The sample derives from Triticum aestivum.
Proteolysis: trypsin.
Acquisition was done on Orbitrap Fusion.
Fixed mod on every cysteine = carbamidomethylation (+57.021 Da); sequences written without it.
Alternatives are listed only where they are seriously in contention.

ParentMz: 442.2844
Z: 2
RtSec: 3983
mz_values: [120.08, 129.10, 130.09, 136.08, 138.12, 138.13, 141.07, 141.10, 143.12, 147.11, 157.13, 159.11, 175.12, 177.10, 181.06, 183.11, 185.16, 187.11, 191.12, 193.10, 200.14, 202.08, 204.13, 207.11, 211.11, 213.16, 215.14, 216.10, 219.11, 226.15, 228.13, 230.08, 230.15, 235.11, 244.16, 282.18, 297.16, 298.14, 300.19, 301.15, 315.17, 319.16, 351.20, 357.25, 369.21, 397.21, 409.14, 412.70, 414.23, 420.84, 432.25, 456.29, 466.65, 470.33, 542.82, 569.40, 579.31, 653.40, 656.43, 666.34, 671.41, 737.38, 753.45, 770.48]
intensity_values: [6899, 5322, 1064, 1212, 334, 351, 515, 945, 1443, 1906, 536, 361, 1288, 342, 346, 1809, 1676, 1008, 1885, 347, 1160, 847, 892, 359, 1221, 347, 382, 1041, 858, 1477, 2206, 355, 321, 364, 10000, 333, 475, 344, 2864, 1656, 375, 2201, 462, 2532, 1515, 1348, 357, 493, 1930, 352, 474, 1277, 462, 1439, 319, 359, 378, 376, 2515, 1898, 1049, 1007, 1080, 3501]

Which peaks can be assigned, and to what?
147.11: y1
244.16: y2
357.25: y3
470.33: y4
569.40: y5
656.43: y6
770.48: y7
228.13: b2
315.17: b3
414.23: b4
129.10: y1-18
130.09: y1-17
226.15: y2-18
753.45: y7-17
211.11: b2-17
297.16: b3-18
298.14: b3-17
397.21: b4-17
200.14: a2
282.18: internal SVL-18
300.19: internal SVL
301.15: internal NSV

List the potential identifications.
- INSVLLPK | 99%

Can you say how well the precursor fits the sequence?
Since the calculated m/z is 442.2842, the error works out to +0.4 ppm.